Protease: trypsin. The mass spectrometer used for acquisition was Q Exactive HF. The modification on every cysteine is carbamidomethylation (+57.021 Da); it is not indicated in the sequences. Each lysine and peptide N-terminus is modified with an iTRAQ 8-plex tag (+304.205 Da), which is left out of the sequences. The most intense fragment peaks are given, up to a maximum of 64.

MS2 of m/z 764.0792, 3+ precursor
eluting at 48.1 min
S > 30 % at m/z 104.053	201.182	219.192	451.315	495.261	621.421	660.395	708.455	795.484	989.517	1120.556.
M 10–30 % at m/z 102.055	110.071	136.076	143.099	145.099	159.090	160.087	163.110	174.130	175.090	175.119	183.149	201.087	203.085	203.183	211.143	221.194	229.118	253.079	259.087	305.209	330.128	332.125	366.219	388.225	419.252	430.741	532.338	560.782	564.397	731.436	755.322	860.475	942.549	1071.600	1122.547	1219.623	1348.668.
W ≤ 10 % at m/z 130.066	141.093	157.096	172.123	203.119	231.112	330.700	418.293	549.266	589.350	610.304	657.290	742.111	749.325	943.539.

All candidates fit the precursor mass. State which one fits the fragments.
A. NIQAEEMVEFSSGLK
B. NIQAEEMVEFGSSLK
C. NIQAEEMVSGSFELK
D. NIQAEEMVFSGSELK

NIQAEEMVEFSSGLK, choice A. The counts of b and y ions that match are 16 for A, 14 for B, 11 for C and 11 for D.

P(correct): 0.99
Assignments: 102.055 is immonium E, 104.053 is immonium M, 201.087 is internal-AE, 229.118 is internal-VE, 305.209 is whole tag, 330.128 is internal-AEE, 419.252 is b1, 451.315 is y1, 532.338 is b2, 564.397 is y2, 621.421 is y3, 660.395 is b3, 708.455 is y4, 731.436 is b4, 795.484 is y5, 860.475 is b5, 942.549 is y6, 989.517 is b6, 1071.600 is y7, 1120.556 is b7, 1219.623 is b8, 1348.668 is b9